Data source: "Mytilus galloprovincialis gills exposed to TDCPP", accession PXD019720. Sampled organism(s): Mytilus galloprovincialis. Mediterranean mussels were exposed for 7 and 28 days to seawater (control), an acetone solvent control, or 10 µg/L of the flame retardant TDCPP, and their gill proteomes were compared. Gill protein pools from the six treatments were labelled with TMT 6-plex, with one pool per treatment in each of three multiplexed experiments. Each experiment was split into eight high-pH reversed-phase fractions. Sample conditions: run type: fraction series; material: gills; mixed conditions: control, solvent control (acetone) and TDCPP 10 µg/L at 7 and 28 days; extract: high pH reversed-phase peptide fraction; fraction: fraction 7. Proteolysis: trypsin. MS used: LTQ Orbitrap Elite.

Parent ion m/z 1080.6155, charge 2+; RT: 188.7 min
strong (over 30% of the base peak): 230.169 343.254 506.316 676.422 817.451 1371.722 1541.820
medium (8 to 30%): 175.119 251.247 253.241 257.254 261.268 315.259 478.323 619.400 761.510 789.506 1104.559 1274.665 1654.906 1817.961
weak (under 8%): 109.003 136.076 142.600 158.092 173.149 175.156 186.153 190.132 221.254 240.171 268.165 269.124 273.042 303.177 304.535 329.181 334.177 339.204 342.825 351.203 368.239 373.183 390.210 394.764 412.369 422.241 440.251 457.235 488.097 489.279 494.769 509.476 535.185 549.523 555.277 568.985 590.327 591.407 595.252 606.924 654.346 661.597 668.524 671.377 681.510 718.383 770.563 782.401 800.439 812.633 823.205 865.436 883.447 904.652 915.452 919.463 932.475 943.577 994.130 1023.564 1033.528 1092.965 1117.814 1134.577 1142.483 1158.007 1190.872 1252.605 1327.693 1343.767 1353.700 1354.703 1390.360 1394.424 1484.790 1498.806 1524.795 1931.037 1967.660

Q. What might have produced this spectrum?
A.
1. [+229.1629]-LYIGLPGLATDVQTVSQR (99%)

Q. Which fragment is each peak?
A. y1 = 175.119 | y2 = 303.177 | y3 = 390.210 | y4 = 489.279 | y5 = 590.327 | y6 = 718.383 | y7 = 817.451 | y8 = 932.475 | y9 = 1033.528 | y10 = 1104.559 | y12 = 1274.665 | y13 = 1371.722 | y14 = 1484.790 | y15 = 1541.820 | y16 = 1654.906 | y17 = 1817.961 | b1 = 343.254 | b2 = 506.316 | b3 = 619.400 | b4 = 676.422 | b5 = 789.506 | b7 = 943.577 | b11 = 1343.767 | y1-NH3 = 158.092 | y3-NH3 = 373.183 | y8-NH3 = 915.452 | y13-H2O = 1353.700 | y13-NH3 = 1354.703 | y15-NH3 = 1524.795 | a1 = 315.259 | a2 = 478.323 | a3 = 591.407 | a5 = 761.510 | internal GLP = 268.165 | internal VQT = 329.181 | internal YIG = 334.177 | internal PGLA = 339.204 | internal PGLAT = 440.251 | internal PGLATD = 555.277 | Imm-Y = 136.076 | tag ion = 230.169